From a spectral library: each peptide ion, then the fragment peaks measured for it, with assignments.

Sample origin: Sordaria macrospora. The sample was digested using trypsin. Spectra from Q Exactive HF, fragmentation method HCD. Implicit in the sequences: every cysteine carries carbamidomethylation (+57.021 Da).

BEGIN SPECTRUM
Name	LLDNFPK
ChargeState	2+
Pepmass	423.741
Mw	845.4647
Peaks
65.726:1.0
70.066:2.2 = imm. P
81.238:2.3
84.082:3.7 = imm. K-17
86.081:1.1
86.091:1.5
86.097:100.0 = imm. L/I
114.769:1.1
120.082:1.4 = imm. F
129.103:4.9 = y1-18
142.650:1.2
147.113:5.3 = y1
199.181:29.7 = a2
222.275:2.2
222.297:1.4
226.155:7.1 = y2-18
227.175:3.5 = b2
229.118:1.6 = internal LD
230.078:10.8 = internal DN
244.166:55.1 = y2
305.091:3.6
343.162:6.7 = internal LDN
391.233:6.7 = y3
488.248:1.6 = y4-17
505.276:5.2 = y4
620.306:14.3 = y5
733.389:8.7 = y6
END SPECTRUM
Confidence: very high